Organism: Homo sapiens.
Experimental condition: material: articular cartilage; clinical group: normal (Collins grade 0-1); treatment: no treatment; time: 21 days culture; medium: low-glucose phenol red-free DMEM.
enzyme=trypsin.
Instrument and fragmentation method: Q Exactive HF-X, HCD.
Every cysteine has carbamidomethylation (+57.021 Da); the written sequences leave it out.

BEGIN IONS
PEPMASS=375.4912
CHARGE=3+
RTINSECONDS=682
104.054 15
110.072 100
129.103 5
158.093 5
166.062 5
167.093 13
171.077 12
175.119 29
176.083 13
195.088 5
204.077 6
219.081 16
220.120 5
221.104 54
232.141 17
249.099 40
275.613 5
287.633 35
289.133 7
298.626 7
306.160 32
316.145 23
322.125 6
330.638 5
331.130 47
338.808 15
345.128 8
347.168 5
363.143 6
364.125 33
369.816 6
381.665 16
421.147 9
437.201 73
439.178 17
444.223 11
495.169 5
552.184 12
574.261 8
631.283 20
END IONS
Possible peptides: {"QHD[-18.0106]MGHMMR": 0.85}
Mods: dehydration on D3
Elemental formula: C44H69N17O12S3
Explained intensity: 59%
Bonds covered: 6 of 8
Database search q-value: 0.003
Protein: Fibronectin (FN1, P02751)
Residues: 487-495
Precursor neutral mass: 1123.452 Da
Stretches of unproven order: Q1-D3
What each peak is: immonium H at 110.072 | y3 at 437.201 | b2-NH3 at 249.099 | y4^2 at 287.633 | y2 at 306.160 | y1 at 175.119 | y5^2 at 316.145 | y5 at 631.283 | y6^2 at 381.665 | immonium M at 104.054 | GH-CO internal at 167.093 | b3-H2O at 345.128 | y4 at 574.261 | y2-NH3 at 289.133 | b3 at 363.143 | p-NH3^3 at 369.816 | y1-NH3 at 158.093 | GH internal at 195.088